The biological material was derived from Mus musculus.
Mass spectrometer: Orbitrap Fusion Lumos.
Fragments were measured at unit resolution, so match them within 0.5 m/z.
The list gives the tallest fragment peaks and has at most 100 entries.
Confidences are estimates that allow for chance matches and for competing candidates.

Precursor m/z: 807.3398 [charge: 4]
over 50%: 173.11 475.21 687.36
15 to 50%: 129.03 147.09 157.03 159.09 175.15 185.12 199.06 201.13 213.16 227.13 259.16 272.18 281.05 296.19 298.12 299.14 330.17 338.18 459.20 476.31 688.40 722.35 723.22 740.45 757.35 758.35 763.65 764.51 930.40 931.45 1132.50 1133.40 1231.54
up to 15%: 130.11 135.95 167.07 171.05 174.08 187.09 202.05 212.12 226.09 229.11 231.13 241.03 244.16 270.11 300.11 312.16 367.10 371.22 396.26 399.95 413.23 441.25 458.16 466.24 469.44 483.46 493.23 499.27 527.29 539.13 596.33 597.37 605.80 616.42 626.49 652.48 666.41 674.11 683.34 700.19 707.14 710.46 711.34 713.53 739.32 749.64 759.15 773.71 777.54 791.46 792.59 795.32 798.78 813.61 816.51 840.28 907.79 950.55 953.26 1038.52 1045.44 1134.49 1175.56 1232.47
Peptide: TVEEPSNPEASSSTSVT(ph)PDVSDNEPDHYR
Estimated probability: 80%
Not ruled out: TVEEPSNPEASSSTS(ph)VTPDVSDNEPDHYR 5%
Protein: Phosphatidylinositol 3,4,5-trisphosphate 3-phosphatase and dual-specificity protein phosphatase PTEN (Pten, O08586)
Protein positions: 350-378
Organism: Mus musculus
Observed mass: 3225.330 Da
Assignments (best match):
173.11	a2
175.15	y1
201.13	b2
312.16	b3-H2O
330.17	b3
338.18	y2
441.25	b4-H2O
459.20	b4
475.21	y3
476.31	y3 isotope
687.36	y5
688.40	y5 isotope
722.35	y12++
739.32	b7-H2O
757.35	b7
816.51	y6
930.40	y7
931.45	y7 isotope
1045.44	y8
1132.50	y9
1133.40	y9 isotope
1231.54	y10
1232.47	y10 isotope